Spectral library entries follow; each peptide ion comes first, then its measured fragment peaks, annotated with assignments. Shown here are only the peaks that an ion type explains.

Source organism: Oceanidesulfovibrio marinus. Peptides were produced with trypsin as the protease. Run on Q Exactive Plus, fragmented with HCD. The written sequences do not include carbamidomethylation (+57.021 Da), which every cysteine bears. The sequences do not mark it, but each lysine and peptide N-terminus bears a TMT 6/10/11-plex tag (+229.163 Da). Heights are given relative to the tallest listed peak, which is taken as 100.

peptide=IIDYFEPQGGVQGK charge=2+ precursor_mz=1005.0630
230.170	58	whole tag
315.259	25	a1
343.254	59	b1
376.275	14	y1
428.343	4	a2
433.296	34	y2
456.337	29	b2
500.292	6	y8²⁺
561.355	25	y3
571.365	100	b3
660.424	7	y4
706.433	4	a4
717.445	9	y5
734.428	26	b4
774.466	20	y6
853.503	5	a5
881.496	22	b5
982.549	11	y8-NH3
996.056	9	parent-H2O²⁺
996.551	19	parent-NH3²⁺
999.578	83	y8
1010.539	62	b6
1110.611	5	y9-H2O
1128.620	16	y9
1235.650	5	b8
1275.688	14	y10
1438.754	26	y11
1448.764	4	b11
1449.760	4	b11 iso1
1553.781	10	y12
1666.865	10	y13
Conf.: very strong, 99%

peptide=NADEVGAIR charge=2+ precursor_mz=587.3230
158.092	16	y1-NH3
175.119	100	y1
230.170	69	whole tag
271.176	20	y2-NH3
344.213	17	b1
515.330	26	y5
530.276	50	b3
578.814	26	parent-NH3²⁺
644.371	42	y6
659.319	28	b4
815.407	20	b6
886.445	39	b7
Conf.: very strong, 99%

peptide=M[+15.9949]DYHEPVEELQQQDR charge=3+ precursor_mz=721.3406
110.071	81	Imm-H
169.133	65	internal PV-CO
175.119	49	y1
197.128	42	internal PV
230.170	17	whole tag
301.129	19	internal YH
326.170	24	internal EPV
396.680	96	b4²⁺
428.234	45	b2-CH4SO
430.171	15	internal YHE
455.213	16	internal EPVE
461.201	82	b5²⁺
492.232	38	b2
509.728	34	b6²⁺
546.263	26	y4
591.297	27	b3-CH4SO
621.309	38	y10²⁺
655.295	40	b3
674.321	35	y5
728.355	24	b4-CH4SO
787.405	30	y6
792.353	23	b4
857.398	47	b5-CH4SO
916.447	37	y7
921.397	38	b5
1045.490	64	y8
1144.558	19	y9
1241.611	100	y10
Conf.: very strong, 99%

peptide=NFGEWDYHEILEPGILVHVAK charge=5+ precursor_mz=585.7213
102.055	37	Imm-E
110.072	91	Imm-H
120.081	56	Imm-F
136.076	22	Imm-Y
155.081	16	internal PG
159.091	28	Imm-W
230.170	40	whole tag
268.166	21	internal PGI
342.223	29	y4²⁺
344.213	16	b1
376.275	82	y1
381.249	21	internal PGIL
388.255	63	y9³⁺
447.312	82	y2
480.317	19	internal PGILV
533.353	23	y8²⁺
546.380	53	y3
581.879	75	y9²⁺
639.789	25	b8²⁺
677.345	26	b4
683.440	43	y4
704.312	100	b9²⁺
760.854	46	b10²⁺
978.455	17	b6
Conf.: very strong, 99%

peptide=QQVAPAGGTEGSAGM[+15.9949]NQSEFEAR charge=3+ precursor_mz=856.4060
175.119	14	y1
226.118	7	internal PAG
246.156	25	y2
283.140	6	internal PAGG
358.228	5	b1
375.198	15	y3
384.187	4	internal PAGGT
486.287	12	b2
513.230	4	internal PAGGTE
522.267	19	y4
557.360	4	a3
585.355	30	b3
651.309	8	y5
656.393	100	b4
738.341	24	y6
824.483	19	b6
866.400	8	y7
881.504	10	b7
938.525	10	b8
980.443	16	y8
1039.573	7	b9
1120.501	17	y10-CH4SO
1168.615	8	b10
1184.500	16	y10
1191.537	4	y11-CH4SO
1255.538	6	y11
1335.591	4	y13-CH4SO
1399.589	5	y13
Conf.: very strong, 99%